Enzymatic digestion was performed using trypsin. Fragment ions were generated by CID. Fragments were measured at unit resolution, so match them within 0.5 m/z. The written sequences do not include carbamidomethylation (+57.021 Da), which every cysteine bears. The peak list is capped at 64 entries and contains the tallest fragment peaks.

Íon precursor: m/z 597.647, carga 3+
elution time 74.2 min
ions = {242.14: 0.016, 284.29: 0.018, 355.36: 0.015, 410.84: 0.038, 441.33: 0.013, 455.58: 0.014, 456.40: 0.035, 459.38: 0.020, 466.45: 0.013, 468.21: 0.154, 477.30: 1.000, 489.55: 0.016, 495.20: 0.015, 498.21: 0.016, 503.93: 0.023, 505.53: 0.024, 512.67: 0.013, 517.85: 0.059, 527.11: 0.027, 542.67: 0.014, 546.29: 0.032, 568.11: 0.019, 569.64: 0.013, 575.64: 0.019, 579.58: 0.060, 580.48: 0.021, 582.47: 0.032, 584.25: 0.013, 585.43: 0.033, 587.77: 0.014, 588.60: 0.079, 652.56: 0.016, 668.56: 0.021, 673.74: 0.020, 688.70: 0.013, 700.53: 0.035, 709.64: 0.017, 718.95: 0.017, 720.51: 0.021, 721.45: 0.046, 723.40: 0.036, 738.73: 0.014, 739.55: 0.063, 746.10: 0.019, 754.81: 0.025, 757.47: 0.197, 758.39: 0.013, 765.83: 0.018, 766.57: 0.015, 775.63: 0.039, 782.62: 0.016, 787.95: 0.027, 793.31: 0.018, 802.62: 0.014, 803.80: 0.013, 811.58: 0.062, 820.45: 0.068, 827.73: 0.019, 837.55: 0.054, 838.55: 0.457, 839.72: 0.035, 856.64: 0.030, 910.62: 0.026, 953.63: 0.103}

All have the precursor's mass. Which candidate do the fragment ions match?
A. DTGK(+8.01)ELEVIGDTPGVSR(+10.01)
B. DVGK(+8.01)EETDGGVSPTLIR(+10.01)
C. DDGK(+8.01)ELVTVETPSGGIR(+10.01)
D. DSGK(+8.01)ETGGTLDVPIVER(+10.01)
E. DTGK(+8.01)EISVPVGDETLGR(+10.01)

The answer is E, DTGK(+8.01)EISVPVGDETLGR(+10.01). Matched b and y ion counts: 6 for A, 6 for B, 5 for C, 6 for D and 21 for E.

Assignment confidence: 0.99
Matched peaks: 410.84 -> b8-H2O++; 456.40 -> y4; 468.21 -> b9++ or y9-H2O++; 477.30 -> y9++; 527.11 -> y10++; 585.43 -> y5; 668.56 -> b13++; 700.53 -> y6; 721.45 -> b7-H2O; 757.47 -> y7; 758.39 -> y7 isotope; 775.63 -> b15++; 787.95 -> y15++; 838.55 -> b8 or y16++; 856.64 -> y8; 953.63 -> y9